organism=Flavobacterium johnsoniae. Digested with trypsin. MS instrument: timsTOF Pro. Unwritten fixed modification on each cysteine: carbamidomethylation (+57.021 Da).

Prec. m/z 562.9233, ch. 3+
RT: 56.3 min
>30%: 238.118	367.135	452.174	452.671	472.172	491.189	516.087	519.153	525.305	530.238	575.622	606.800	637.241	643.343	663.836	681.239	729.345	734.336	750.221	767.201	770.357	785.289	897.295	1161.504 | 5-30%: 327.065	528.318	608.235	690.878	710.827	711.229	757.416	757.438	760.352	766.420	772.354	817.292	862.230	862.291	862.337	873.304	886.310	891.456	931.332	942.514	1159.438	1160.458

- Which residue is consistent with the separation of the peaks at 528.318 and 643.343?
  Between the peaks lies a gap of 115.025, matching aspartate (D), for which the residue mass is 115.027.

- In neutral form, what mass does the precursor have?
  It is 1685.748 Da, since (m/z − 1.00728) × 3 gives that value.

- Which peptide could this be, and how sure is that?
  1. NDMNHDGFLDNPLGK 99%

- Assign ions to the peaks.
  [(367.135, "int NHD"), (528.318, "y5"), (606.800, "y11++"), (637.241, "b11++"), (643.343, "y6"), (663.836, "y12++"), (729.345, "y13++"), (931.332, "b8"), (942.514, "y9-H2O"), (1159.438, "b10")]

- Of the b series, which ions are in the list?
  b8, b10 and b11.